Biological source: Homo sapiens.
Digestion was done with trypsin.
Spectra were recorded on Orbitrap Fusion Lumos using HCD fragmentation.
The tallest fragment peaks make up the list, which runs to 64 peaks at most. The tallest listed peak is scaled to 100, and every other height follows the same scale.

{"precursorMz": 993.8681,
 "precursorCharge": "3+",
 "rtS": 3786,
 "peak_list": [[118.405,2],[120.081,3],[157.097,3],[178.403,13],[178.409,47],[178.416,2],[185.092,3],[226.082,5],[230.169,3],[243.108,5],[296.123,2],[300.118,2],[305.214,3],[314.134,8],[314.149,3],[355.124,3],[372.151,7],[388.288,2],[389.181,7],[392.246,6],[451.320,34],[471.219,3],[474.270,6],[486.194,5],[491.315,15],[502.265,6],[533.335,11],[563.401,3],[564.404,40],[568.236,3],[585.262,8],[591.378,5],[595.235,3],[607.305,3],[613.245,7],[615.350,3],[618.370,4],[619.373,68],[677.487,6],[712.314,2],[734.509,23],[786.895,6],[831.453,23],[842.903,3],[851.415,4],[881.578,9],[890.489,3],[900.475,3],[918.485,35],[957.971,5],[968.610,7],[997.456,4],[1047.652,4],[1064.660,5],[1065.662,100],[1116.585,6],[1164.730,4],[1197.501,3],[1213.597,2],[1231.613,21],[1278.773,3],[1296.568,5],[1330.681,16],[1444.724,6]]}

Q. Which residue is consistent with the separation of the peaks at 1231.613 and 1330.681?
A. The gap equals 99.068 and corresponds to valine (V), which has a residue mass of 99.068.

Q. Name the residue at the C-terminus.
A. It is lysine (K).

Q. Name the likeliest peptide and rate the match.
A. (tmtpro)-SVQPDSPTDVNQENVPSFGILK(tmtpro)
Estimated confidence: 0.99

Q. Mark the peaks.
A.
y1: 451.320
y2: 564.404
y3: 677.487
y4: 734.509
y5: 881.578
y6: 968.610
y7: 1065.662
y7^2: 533.335
y8: 1164.730
y9: 1278.773
b1: 392.246
b2: 491.315
b3: 619.373
b5: 831.453
b6: 918.485
b8: 1116.585
b9: 1231.613
b10: 1330.681
b11: 1444.724
y7-H2O: 1047.652
b6-H2O: 900.475
b9-H2O: 1213.597
a3: 591.378
a6: 890.489
int(SP-CO): 157.097
int(SP): 185.092
int(NQ): 243.108
int(PTD-H2O): 296.123
int(PDS): 300.118
int(PTD): 314.134
int(NQE): 372.151
int(PSFG): 389.181
int(VNQE): 471.219
int(NQEN): 486.194
int(PSFGI): 502.265
int(PDSPTD): 613.245
int(PSFGIL): 615.350
Imm-F: 120.081
cleaved tag: 305.214

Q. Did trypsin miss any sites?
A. Zero missed sites.

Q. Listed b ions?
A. b1, b2, b3, b5, b6, b8, b9, b10 and b11.